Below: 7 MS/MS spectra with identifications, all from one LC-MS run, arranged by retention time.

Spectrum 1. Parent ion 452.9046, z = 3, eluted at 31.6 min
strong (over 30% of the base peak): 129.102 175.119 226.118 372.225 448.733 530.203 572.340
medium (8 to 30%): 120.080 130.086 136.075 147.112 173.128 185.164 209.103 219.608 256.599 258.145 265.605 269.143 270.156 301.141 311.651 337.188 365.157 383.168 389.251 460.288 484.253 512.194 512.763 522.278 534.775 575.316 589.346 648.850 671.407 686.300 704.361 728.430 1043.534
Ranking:
#1 AHSSM[Oxidation]VGVSLPQK (prob. 0.99)
PTMs: oxidation on M5
Matched intensity: 53%
Order not shown by the fragments: A1-H2, S9-L10, P11-Q12
Peak annotations: 372.23 = y3, 530.20 = b5, 226.12 = int PQ, 129.10 = y1-18, 572.34 = y5, 522.28 = y10-18^2+, 728.43 = y7, 209.10 = b2, 383.17 = b4, 147.11 = y1, 365.16 = b4-18, 671.41 = y6, 265.61 = b5^2+, 512.19 = b5-18, 258.15 = y2-17, 130.09 = y1-17, 256.60 = b5-18^2+

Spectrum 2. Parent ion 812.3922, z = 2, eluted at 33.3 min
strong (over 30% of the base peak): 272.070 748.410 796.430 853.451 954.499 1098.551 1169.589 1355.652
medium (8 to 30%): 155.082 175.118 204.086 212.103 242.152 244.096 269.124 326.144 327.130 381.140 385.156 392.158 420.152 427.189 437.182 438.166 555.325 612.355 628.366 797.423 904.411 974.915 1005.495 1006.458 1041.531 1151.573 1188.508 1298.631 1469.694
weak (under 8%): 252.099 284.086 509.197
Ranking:
#1 HSTEM[Oxidation]LHNLNQQR (prob. 0.90)
PTMs: oxidation on M5
Matched intensity: 21%
Order not shown by the fragments: H1-T3, M5-Q12
Peak annotations: 1169.59 = y9, 1469.69 = y12-17, 1298.63 = y10, 175.12 = y1, 326.14 = b3, 437.18 = b4-18

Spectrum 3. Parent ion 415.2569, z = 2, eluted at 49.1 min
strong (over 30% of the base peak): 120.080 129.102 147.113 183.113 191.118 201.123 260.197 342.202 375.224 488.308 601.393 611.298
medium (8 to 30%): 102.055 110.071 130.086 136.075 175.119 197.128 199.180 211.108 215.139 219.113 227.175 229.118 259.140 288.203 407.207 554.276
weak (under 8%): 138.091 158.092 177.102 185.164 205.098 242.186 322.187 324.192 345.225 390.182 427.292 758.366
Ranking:
#1 EVLLDIK (prob. 0.99)
PTMs: none
Matched intensity: 52%
Order not shown by the fragments: E1-V2
Peak annotations: 260.20 = y2, 201.12 = a2, 147.11 = y1, 342.20 = b3, 488.31 = y4, 375.22 = y3, 601.39 = y5, 129.10 = y1-18, 199.18 = int LL-28, 229.12 = b2, 130.09 = y1-17, 227.18 = int LL, 102.06 = a1, 211.11 = b2-18, 242.19 = y2-18, 324.19 = b3-18
Likely also present: AFGFMTR/2 at m/z 415.21, with 175.12 = y1, 219.11 = b2, 407.21 = y3, 554.28 = y4, 611.30 = y5, 758.37 = y6

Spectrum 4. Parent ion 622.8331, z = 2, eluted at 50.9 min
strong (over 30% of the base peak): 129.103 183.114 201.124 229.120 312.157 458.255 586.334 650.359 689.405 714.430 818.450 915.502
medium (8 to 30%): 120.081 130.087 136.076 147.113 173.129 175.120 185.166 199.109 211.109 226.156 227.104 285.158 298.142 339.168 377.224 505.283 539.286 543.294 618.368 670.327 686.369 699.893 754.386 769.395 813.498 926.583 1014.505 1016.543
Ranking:
#1 EVTPEALQMVK (prob. 0.99)
PTMs: none
Matched intensity: 60%
Order not shown by the fragments: E1-V2, M9-V10
Peak annotations: 201.12 = a2, 915.50 = y8, 458.26 = y8^2+, 129.10 = y1-18, 689.41 = y6, 229.12 = b2, 818.45 = y7, 312.16 = b3-18, 1016.54 = y9, 147.11 = y1, 211.11 = b2-18, 298.14 = int PEA, 670.33 = int PEALQM, 227.10 = int PE, 199.11 = int TP, 539.29 = int PEALQ, 505.28 = y4, 618.37 = y5, 130.09 = y1-17, 377.22 = y3

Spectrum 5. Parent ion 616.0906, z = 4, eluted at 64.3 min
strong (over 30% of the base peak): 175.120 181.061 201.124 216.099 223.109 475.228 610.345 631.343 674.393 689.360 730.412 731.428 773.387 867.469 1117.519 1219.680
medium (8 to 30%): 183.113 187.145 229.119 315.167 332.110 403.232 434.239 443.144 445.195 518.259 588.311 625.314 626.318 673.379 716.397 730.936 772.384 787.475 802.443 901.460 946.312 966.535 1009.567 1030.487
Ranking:
#1 SQVETDDLILKPGVVHVIDIDR (prob. 0.99)
PTMs: none
Matched intensity: 60%
Order not shown by the fragments: S1-Q2, T5-L8, P12-V14, I20-D21
Peak annotations: 216.10 = b2, 610.35 = y11^2+, 1219.68 = y11, 631.34 = y5, 730.41 = y6, 867.47 = y7, 201.12 = int VE-28, 175.12 = y1, 674.39 = y12^2+, 730.94 = y13^2+, 229.12 = int VE, 403.23 = y3, 434.24 = y7^2+, 332.11 = int TDD, 787.48 = y14^2+, 1009.57 = y18^2+, 518.26 = y4, 716.40 = y19^3+, 445.20 = int VETD, 673.38 = y18^3+, 966.54 = y8, 315.17 = b3

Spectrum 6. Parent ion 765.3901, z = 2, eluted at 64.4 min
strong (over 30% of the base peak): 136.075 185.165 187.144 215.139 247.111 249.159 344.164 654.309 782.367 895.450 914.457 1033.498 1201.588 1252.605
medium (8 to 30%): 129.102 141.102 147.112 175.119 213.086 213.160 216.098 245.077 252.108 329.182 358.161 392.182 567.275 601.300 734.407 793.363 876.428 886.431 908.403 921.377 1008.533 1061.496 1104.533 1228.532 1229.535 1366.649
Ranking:
#1 TLNPAFNETFTFK (prob. 0.99)
PTMs: none
Matched intensity: 30%
Order not shown by the fragments: T1-L2, N7-F12
Peak annotations: 187.14 = a2, 1201.59 = y10, 215.14 = b2, 1033.50 = y8, 129.10 = y1-18, 886.43 = y7, 1104.53 = y9, 147.11 = y1, 601.30 = y10^2+, 329.18 = b3

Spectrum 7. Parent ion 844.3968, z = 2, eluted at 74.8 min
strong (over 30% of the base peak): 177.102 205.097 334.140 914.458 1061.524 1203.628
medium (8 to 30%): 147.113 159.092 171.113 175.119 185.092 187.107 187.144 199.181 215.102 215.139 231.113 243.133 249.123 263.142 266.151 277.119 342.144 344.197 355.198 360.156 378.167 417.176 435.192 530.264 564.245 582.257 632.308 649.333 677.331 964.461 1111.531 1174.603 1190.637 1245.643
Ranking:
#1 DVYAQFLEMTDDKL (prob. 0.90)
PTMs: none
Matched intensity: 13%
Order not shown by the fragments: D1-V2, A4-Q5, L7-L14
Peak annotations: 360.16 = b3-18, 378.17 = b3, 187.11 = a2, 1111.53 = y9, 215.10 = b2, 964.46 = y8

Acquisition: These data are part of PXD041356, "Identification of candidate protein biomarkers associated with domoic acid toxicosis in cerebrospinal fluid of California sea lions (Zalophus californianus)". Sampled organism(s): Zalophus californianus. Post-mortem CSF (100 µg protein) lysed in SDS/TEAB, reduced with DTT, alkylated with chloroacetamide, S-Trap trypsin digestion, C18 cleanup; nano-LC C18 65 min gradient on Orbitrap Fusion Lumos, positive mode, DDA with HCD. Cleaved with trypsin. Instrument = Orbitrap Fusion Lumos.